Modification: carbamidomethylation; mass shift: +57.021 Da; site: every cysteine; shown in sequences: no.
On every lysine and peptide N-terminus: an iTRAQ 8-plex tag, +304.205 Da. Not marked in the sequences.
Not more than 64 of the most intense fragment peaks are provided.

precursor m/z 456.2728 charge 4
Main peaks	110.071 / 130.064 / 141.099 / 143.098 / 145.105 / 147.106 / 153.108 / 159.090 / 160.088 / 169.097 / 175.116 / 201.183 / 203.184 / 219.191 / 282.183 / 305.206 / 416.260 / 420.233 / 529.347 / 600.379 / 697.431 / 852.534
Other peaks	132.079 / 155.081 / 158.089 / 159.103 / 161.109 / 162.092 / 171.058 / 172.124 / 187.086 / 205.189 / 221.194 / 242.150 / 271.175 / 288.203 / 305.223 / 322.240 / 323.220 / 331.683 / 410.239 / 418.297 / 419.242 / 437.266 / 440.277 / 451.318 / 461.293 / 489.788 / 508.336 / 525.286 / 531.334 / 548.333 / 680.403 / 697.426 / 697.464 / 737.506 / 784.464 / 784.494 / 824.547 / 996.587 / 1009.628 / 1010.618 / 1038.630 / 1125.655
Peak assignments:
175.116	y1+ +R
288.203	y2+ +I
416.260	y3+ +Q
529.347	y4+ +L
600.379	y5+ +A
697.431	y6+ +P
784.464	y7+ +S
420.233	b1+ +D
852.534	b2+ +K
1038.630	b3+ +W
1125.655	b4+ +S
158.089	y1-NH3+
271.175	y2-NH3+
680.403	y6-NH3+
824.547	a2+
1010.618	a3+
410.239	internal PALQ
159.090	imm(W)
Putative IDs:
* DKWSPALQIR	99%
Mods: only the fixed ones; Calculated monoisotopic mass: 1821.0722 Da; Intensity explained: 40%; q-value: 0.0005; Measured neutral mass: 1821.062 Da; Stretches of unproven order: none

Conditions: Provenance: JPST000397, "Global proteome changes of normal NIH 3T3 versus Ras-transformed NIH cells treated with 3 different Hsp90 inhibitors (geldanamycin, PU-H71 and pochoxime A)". The analysed material came from Mus musculus. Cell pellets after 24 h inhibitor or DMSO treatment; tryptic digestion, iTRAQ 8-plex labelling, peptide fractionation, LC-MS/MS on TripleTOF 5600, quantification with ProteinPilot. Recorded for this sample: material: cultured fibroblast cells; time: 24 h treatment; medium: DMEM with 10% fetal bovine serum; mixed in run: normal NIH-3T3 and Ras-transformed NIH-3T3 cells treated with vehicle (DMSO), geldanamycin, PU-H71 or pochoxime A. Digestion: trypsin. Data acquired on TripleTOF 5600.